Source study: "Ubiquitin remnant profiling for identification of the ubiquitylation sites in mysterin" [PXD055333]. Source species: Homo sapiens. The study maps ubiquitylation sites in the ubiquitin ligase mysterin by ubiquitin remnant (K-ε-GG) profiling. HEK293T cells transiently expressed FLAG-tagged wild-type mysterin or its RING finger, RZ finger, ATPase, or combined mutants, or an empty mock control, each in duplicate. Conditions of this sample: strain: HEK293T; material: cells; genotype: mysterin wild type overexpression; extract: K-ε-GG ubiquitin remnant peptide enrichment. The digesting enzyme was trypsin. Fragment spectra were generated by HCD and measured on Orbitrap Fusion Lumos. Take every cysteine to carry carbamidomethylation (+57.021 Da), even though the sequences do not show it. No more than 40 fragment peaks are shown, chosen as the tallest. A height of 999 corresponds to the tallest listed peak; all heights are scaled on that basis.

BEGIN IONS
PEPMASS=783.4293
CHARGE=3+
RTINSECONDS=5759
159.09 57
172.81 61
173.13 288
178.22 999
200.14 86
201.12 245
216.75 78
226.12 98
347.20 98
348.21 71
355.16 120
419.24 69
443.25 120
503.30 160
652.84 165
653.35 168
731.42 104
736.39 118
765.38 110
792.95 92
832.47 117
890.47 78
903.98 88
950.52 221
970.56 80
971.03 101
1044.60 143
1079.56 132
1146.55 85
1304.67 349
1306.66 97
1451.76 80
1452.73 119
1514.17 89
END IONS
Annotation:
- 347.20: y3+ +AKE
- 736.39: y6+ +FLE
- 950.52: y8+ +TL
- 1079.56: y9+ +E
- 1304.67: y11+ +PQ
- 652.84: y11++
- 1451.76: y12+ +F
- 903.98: y14++ +K[GG]L
- 201.12: b2+ +SL
- 443.25: b4+ +LE
- 1044.60: b8+
- 173.13: a2+
- 200.14: AK internal
- 226.12: PQ internal
- 355.16: PQE internal
- 503.30: K[GG]LF internal
- 653.35: y11++ 13C
Peptide candidates:
1. SLLEVK[GG]LFPQETLFLEAKE (confident, 99%)
PTMs: a diglycine remnant of ubiquitin on K6 | Elemental formula: C109H174N24O33 | Precursor error: -0.6 ppm | Bonds covered: 9 of 18 | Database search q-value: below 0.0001 | Protein match: FAS-associated factor 1 (FAF1, Q9UNN5) | Taxon: Homo sapiens | Order not shown by the fragments: S1-L2, L3-E4, K6-L7, P9-Q10, T12-L13, F14-E16, A17-E19